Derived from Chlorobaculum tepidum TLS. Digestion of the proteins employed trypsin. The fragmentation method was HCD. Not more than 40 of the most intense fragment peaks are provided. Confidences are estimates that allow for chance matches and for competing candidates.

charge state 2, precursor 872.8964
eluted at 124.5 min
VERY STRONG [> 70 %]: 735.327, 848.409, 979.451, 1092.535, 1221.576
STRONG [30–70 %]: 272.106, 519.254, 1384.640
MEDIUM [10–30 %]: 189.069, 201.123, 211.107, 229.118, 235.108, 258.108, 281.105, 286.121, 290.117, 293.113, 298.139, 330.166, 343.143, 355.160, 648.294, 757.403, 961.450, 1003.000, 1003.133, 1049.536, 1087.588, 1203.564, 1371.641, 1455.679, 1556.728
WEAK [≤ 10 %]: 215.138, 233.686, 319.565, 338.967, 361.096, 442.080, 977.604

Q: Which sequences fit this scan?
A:
1. GMTAYELMLSESQER (99%)

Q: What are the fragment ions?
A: b2 = 189.069; internal LS = 201.123; internal AY = 235.108; internal QE = 258.108; b3-H2O = 272.106; b3 = 290.117; internal YE = 293.113; internal LSE = 330.166; b4-H2O = 343.143; y4 = 519.254; y5 = 648.294; y6 = 735.327; y7 = 848.409; y8 = 979.451; y9 = 1092.535; y10-H2O = 1203.564; y10 = 1221.576; y11 = 1384.640; y12 = 1455.679; y13 = 1556.728

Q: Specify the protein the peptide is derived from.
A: Phosphoribosylformylglycinamidine synthase subunit PurL (purL, Q8KD17), residues 307 to 321.